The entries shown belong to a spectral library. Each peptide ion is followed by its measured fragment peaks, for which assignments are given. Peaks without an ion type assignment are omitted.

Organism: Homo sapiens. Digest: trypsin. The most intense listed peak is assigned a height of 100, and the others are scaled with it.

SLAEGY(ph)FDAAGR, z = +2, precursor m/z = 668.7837
303.176 ... 79 <y3>
533.198 ... 40 <y9++>
625.260 ... 72 <y11++>
636.310 ... 33 <y6>
701.259 ... 29 <b6>
936.367 ... 22 <y8>
1034.395 ... 52 <b9>
1065.417 ... 100 <y9>
1136.446 ... 20 <y10>
Probability correct: 99%